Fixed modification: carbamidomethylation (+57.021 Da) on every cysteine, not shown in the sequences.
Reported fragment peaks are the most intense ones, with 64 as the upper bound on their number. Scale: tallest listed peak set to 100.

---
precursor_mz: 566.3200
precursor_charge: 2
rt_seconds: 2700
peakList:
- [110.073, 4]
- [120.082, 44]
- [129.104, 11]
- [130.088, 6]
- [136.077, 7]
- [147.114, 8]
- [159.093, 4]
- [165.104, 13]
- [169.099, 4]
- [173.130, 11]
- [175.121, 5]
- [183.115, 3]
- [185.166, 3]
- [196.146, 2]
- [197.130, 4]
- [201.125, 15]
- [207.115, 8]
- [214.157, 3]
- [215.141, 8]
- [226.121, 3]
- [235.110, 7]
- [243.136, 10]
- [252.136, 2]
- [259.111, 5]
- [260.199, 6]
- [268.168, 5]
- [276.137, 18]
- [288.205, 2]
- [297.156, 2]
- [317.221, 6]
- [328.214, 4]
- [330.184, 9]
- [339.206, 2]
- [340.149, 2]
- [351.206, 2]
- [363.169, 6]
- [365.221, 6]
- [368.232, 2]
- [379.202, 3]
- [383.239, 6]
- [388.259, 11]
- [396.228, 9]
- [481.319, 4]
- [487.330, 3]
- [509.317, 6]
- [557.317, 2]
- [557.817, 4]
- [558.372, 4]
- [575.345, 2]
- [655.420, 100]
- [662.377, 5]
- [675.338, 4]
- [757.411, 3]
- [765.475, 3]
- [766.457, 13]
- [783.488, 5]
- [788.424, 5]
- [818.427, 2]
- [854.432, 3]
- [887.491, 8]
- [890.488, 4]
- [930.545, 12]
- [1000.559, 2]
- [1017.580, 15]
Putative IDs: {"ISFQPAVAGIK isolated at M+1": "90%"}
Molecular formula: C53H87N13O14
Monoisotopic mass: 1129.6495 Da
Source protein: Integral membrane protein 2C (ITM2C, Q9NQX7)
Taxon: Homo sapiens
Order not shown by the fragments: none
Marked peaks: 655.420: y7 | 120.082: immonium F | 276.137: FQ internal | 1017.580: y10 | 201.125: b2 | 766.457: y8-17 | 930.545: y9 | 388.259: y4 | 129.104: y1-18 | 173.130: a2 | 330.184: b3-18 | 396.228: QPAV internal | 207.115: SF-28 internal | 147.114: y1 | 235.110: SF internal | 509.317: PAVAGI internal | 363.169: SFQ internal | 260.199: y2 | 317.221: y3 | 130.088: y1-17 | 783.488: y8 | 268.168: PAV internal | 169.099: PA internal | 328.214: y7^2 | 558.372: y6 | 557.817: precursor-17^2 M+1 | 183.115: b2-18 | 487.330: y5 | 226.121: QP internal | 557.317: precursor-17^2 | 339.206: PAVA internal | 1000.559: y10-17 | 297.156: QPA internal

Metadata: organism=Homo sapiens. The digestion used trypsin. Fragmentation | HCD.